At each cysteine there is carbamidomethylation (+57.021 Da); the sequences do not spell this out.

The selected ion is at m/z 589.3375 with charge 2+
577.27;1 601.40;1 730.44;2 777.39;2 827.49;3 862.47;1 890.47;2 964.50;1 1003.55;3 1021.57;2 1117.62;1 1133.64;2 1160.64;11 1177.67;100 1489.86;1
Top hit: RGSFEVTLLR - good
PTMs: none | Elemental formula: C52H88N16O15 | Theoretical neutral mass: 1176.6615 Da | Explained intensity: 86% | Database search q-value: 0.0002 | From protein: Selenoprotein H (Selenoh, Q3UQA7) | Protein positions: 70-79 | Measured neutral mass: 1176.660 Da
Fragment assignments: 1177.67 = precursor | 1003.55 = b9 | 890.47 = b8 | 730.44 = y6 | 777.39 = b7 | 1021.57 = y9 | 862.47 = a8 | 601.40 = y5 | 577.27 = b5

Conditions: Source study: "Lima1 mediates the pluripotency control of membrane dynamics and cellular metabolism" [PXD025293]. The sample analysed here came from Mus musculus. The sample: treatment: proximity-dependent biotinylation of Lima1 interactors; extract: anti-biotin antibody enrichment of biotinylated peptides. Protein digestion was performed with trypsin. Spectra were acquired on timsTOF Pro. Peaks come from MaxQuant's processed lists, in which most multiply charged fragments are given as 1+.